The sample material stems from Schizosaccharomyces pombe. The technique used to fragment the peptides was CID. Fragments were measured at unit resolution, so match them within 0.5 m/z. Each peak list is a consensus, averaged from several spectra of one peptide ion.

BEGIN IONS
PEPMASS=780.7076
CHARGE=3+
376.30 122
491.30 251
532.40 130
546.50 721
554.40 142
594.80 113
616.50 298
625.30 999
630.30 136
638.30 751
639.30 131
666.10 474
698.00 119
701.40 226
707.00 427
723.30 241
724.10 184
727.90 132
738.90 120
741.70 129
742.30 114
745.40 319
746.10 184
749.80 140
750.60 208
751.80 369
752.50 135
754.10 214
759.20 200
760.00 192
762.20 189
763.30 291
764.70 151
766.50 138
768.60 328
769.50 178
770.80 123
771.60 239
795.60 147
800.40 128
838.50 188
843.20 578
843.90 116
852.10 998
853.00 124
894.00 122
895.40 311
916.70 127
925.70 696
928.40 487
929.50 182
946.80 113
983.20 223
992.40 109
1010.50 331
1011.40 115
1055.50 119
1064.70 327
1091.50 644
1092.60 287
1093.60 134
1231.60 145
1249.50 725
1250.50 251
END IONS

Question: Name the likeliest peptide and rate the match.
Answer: HVFGIFVQYPAADGSIFDYGH, 0.99

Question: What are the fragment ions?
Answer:
y3+ or y6++ 376.30
y4+ 491.30
b9++ 546.50
b5+ 554.40
b10++ 594.80
y12++ 625.30
b11++ 630.30
y5+ 638.30
y5+ isotope 639.30
b12++ 666.10
b6+ 701.40
y13++ 707.00
b13++ 723.30
b14++ 751.80
y14++ 770.80
b15++ 795.60
b7+ 800.40
y7+ 838.50
b16++ 852.10
y16++ 894.00
y8+ 895.40
b17-H2O++ 916.70
b17++ 925.70
b8+ 928.40
b8+ isotope 929.50
b18++ 983.20
y9-H2O+ 992.40
y9+ 1010.50
y9+ isotope 1011.40
b19++ 1064.70
b9+ 1091.50
b9+ isotope 1092.60
y12+ 1249.50
y12+ isotope 1250.50